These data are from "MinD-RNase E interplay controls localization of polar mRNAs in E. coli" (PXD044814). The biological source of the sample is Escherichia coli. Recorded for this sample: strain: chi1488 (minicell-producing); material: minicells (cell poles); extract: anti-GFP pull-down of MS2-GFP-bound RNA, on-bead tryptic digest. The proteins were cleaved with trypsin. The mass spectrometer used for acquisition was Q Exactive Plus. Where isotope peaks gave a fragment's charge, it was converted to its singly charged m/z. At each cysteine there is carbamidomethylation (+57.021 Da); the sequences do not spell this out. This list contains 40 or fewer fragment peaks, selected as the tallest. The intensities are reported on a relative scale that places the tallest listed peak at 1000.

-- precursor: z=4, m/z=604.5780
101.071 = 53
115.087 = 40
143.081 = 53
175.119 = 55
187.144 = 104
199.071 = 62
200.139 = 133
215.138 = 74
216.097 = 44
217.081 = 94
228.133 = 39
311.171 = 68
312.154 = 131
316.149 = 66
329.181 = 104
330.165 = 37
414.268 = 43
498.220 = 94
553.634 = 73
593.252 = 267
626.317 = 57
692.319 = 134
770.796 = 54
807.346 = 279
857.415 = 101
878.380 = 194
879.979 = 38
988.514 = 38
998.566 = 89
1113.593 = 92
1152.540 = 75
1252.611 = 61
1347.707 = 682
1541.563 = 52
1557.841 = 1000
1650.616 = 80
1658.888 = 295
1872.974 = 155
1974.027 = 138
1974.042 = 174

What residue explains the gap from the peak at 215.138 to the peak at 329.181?
Subtraction gives 114.043, which matches the residue mass of asparagine (N) (114.043).

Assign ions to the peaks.
175.119	y1+ +R
998.566	y8+
1113.593	y9+ +N(deam)
1347.707	y11+ +PH
1557.841	y13+ +PI
1658.888	y14+ +T
553.634	y14+++
1872.974	y16+ +DV
1974.027	y17+ +T
215.138	b2+ +IT
329.181	b3+ +N
311.171	b3-H2O+
312.154	b3-NH3+
187.144	a2+
199.071	internal-TD-H2O
200.139	internal-NI-CO
216.097	internal-TN
217.081	internal-TD
228.133	internal-NI
316.149	internal-TDV
330.165	internal-ITD

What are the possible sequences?
ITNITDVTPIPHN(deam)GCRPPKKR (prob. 0.98)

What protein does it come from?
Small ribosomal subunit protein uS11 (rpsK, P0A7S1), residues 107 to 127.

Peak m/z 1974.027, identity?
Ion: y17+. m/z: 1974.027. Corresponds to the last 17 residues (TDVTPIPHNGCRPPKKR), charge 1+.